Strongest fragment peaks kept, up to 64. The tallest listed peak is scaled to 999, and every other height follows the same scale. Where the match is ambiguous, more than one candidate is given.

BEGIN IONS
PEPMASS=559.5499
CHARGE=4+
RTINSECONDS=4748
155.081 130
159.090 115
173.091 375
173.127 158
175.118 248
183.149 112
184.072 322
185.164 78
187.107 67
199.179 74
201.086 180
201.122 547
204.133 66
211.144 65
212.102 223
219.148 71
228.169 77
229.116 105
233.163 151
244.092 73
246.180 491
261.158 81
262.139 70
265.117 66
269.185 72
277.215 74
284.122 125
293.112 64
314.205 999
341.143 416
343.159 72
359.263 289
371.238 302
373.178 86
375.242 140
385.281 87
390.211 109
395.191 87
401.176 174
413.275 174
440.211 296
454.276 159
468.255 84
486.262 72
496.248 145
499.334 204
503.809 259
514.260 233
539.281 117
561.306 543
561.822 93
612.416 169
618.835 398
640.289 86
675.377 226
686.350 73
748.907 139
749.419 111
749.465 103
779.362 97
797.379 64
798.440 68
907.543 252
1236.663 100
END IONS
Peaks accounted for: 175.118 = y1 +R; 371.238 = y3 +PV; 499.334 = y4 +K; 612.416 = y5 +L; 375.242 = y6++ +H; 907.543 = y8 +GT; 454.276 = y8++; 503.809 = y9++ +V; 1236.663 = y11 +DD; 618.835 = y11++; 675.377 = y12++ +L; 748.907 = y13++ +F; 798.440 = y14++ +V; 201.086 = b2 +AE; 640.289 = b6; 173.091 = a2; 341.143 = int(EPN); 343.159 = int(NEV); 440.211 = int(PNEV); 539.281 = int(PNEVV); 686.350 = int(PNEVVF)
ID: AEPNEVVFLDDVGTHLKPVR (prob. 99%)
PTMs: none | Molecular formula: C100H159N27O31 | Precursor error: +0.4 ppm | Residues whose order the peaks leave open: A1-E2, P3-V6, G13-T14, P18-V19

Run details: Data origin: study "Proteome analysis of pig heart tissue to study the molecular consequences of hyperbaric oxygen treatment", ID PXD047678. The sample originates from Sus scrofa domesticus. Sample conditions: material: heart tissue (left ventricle); treatment: control (normobaric ventilation); extract: Triton X-100 insoluble pellet (myofilaments). The digestion used trypsin. How were the spectra acquired? On Q Exactive, using HCD.